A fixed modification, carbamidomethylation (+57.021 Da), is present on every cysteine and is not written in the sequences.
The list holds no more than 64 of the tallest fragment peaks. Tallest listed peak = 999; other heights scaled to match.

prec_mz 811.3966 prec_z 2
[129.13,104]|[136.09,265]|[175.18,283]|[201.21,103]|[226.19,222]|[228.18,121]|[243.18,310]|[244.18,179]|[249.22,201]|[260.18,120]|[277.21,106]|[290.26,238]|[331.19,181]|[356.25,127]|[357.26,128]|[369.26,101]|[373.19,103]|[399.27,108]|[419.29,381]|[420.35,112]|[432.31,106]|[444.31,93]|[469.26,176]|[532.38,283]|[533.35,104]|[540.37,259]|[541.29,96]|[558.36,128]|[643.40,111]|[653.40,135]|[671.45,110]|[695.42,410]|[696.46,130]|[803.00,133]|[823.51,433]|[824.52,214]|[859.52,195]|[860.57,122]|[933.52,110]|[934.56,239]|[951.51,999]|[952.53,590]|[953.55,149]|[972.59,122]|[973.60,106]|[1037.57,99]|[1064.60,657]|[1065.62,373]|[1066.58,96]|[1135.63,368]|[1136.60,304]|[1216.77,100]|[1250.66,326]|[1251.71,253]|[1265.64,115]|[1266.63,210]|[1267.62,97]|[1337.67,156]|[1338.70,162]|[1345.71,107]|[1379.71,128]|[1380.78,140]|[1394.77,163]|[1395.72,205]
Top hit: GGLGSDAIQQYIEDR
Assignment confidence: 0.99
Lower-ranked matches: none found
Modified residues: none; Calculated monoisotopic mass: 1620.7744 Da; Precursor error: +2.6 ppm; Intensity explained: 64%; Cleavages seen: 12 of 14; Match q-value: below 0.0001; Protein's organism: Nitrosopumilus maritimus; Order not fixed by the main ion series: G1-L3
Annotated peaks:
[129.13,104] unknown|[136.09,265] immonium Y|[175.18,283] y1|[201.21,103] unknown|[226.19,222] unknown|[228.18,121] b3|[243.18,310] unknown|[244.18,179] unknown|[249.22,201] unknown|[260.18,120] unknown|[277.21,106] unknown|[290.26,238] y2|[331.19,181] unknown|[356.25,127] unknown|[357.26,128] unknown|[369.26,101] unknown|[373.19,103] unknown|[399.27,108] unknown|[419.29,381] y3|[420.35,112] y3 isotope|[432.31,106] unknown|[444.31,93] unknown|[469.26,176] b6-H2O|[532.38,283] y4|[533.35,104] y4 isotope|[540.37,259] b7-H2O|[541.29,96] b7-H2O isotope|[558.36,128] b7|[643.40,111] a8|[653.40,135] b8-H2O|[671.45,110] b8|[695.42,410] y5|[696.46,130] y5 isotope|[803.00,133] unknown|[823.51,433] y6|[824.52,214] y6 isotope|[859.52,195] unknown|[860.57,122] unknown|[933.52,110] y7-H2O|[934.56,239] unknown|[951.51,999] y7|[952.53,590] y7 isotope|[953.55,149] unknown|[972.59,122] unknown|[973.60,106] unknown|[1037.57,99] unknown|[1064.60,657] y8|[1065.62,373] y8 isotope|[1066.58,96] unknown|[1135.63,368] y9|[1136.60,304] y9 isotope|[1216.77,100] unknown|[1250.66,326] y10|[1251.71,253] y10 isotope|[1265.64,115] unknown|[1266.63,210] unknown|[1267.62,97] unknown|[1337.67,156] y11|[1338.70,162] y11 isotope|[1345.71,107] unknown|[1379.71,128] unknown|[1380.78,140] unknown|[1394.77,163] y12|[1395.72,205] unknown

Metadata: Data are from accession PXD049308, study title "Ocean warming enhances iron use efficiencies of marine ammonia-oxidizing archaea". Derived from Nitrosopumilus maritimus SCM1. Conditions of this sample: strain: SCM1; material: whole cells; medium: trace metal clean medium with 1 mM ammonia. Proteins were proteolysed with trypsin. Tandem mass spectra were obtained on Orbitrap Fusion. Fragment m/z values are accurate only to about 0.5.